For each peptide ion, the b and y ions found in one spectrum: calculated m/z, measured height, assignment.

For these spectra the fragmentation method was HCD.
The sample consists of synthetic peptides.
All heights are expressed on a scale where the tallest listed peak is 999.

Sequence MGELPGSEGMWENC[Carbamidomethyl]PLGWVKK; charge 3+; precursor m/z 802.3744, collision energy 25
> 147.113 | 12 y1
> 189.069 | 109 b2
> 275.208 | 24 y2
> 318.112 | 585 b3
> 374.276 | 18 y3
> 414.261 | 7 y7 2+
> 431.196 | 190 b4
> 494.276 | 4 y8 2+
> 528.249 | 11 b5
> 551.297 | 9 y9 2+
> 560.355 | 7 y4
> 585.270 | 3 b6
> 615.819 | 5 y10 2+
> 617.377 | 16 y5
> 672.302 | 3 b7
> 708.858 | 8 y11 2+
> 730.461 | 2 y6
> 774.379 | 3 y12 2+
> 801.345 | 6 b8
> 827.514 | 35 y7
> 867.411 | 9 y14 2+
> 910.927 | 17 y15 2+
> 939.437 | 55 y16 2+
> 987.964 | 999 y17 2+
> 1044.506 | 79 y18 2+
> 1101.587 | 13 y9
> 1109.027 | 19 y19 2+
> 1130.005 | 3 b20 2+
> 1137.538 | 66 y20 2+
> 1230.630 | 14 y10
> 1304.529 | 2 b12
> 1416.709 | 13 y11
> 1604.771 | 6 y13

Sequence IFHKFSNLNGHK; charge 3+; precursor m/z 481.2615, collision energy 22
> 147.113 | 115 y1
> 261.160 | 147 b2
> 284.664 | 22 y5 2+
> 398.219 | 25 b3
> 437.732 | 35 b7 2+
> 455.236 | 143 y4
> 458.735 | 23 y8 2+
> 494.274 | 44 b8 2+
> 522.783 | 102 y9 2+
> 591.312 | 999 y10 2+
> 664.847 | 534 y11 2+
> 916.464 | 37 y8

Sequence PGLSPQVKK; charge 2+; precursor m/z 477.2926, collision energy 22
> 147.113 | 719 y1
> 155.081 | 658 b2
> 268.166 | 533 b3
> 275.208 | 260 y2
> 355.198 | 508 b4
> 374.276 | 103 y3
> 400.255 | 136 y7 2+
> 428.766 | 352 y8 2+
> 580.309 | 114 b6
> 599.388 | 955 y5
> 679.377 | 482 b7
> 686.420 | 999 y6
> 799.504 | 538 y7
> 807.472 | 645 b8
> 856.525 | 844 y8